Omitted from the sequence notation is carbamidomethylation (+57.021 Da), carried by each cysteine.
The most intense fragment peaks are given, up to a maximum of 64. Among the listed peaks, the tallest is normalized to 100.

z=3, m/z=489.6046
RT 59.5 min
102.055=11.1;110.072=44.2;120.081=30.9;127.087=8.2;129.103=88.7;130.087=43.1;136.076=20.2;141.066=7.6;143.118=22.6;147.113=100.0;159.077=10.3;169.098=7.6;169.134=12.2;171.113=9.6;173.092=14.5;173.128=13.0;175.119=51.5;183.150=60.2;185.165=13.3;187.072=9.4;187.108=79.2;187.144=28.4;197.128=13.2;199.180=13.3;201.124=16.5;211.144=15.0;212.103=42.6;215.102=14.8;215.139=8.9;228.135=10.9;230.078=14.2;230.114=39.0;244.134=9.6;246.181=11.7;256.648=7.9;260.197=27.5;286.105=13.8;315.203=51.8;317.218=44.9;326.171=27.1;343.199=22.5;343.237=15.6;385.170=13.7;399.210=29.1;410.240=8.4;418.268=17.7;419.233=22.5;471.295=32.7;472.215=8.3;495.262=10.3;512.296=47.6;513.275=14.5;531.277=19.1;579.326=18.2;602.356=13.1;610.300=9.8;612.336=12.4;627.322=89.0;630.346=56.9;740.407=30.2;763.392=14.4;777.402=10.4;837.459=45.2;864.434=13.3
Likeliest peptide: KVDSTVPIDISHR, 99%
Modifications: none
Formula: C63H107N19O21
Theoretical neutral mass: 1465.7889 Da
Explained intensity: 36%
Backbone bonds with an ion: 8 of 12
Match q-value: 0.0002
From protein: Probable 2-oxoadipate dehydrogenase complex component E1 homolog (ogdh-2, Q23629)
Order not fixed by the main ion series: K1-D3, S4-T5, S11-H12
Peaks accounted for: 110.072 -> immonium H, 175.119 -> y1, 211.144 -> b2-NH3, 256.648 -> y4++, 315.203 -> a3, 326.171 -> b3-NH3, 343.199 -> b3, 399.210 -> y3, 419.233 -> y7++, 512.296 -> y4, 531.277 -> b5, 602.356 -> a6, 610.300 -> y5-NH3, 612.336 -> b6-H2O, 627.322 -> y5, 630.346 -> b6, 740.407 -> y6, 837.459 -> y7

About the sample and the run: The study's record names Caenorhabditis elegans and Homo sapiens. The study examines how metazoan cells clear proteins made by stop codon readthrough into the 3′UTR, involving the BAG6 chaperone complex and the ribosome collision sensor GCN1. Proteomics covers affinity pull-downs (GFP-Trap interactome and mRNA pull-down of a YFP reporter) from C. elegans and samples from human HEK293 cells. Peptides were produced with trypsin as the protease. Instrument used: Q Exactive HF. Fragmentation used: HCD.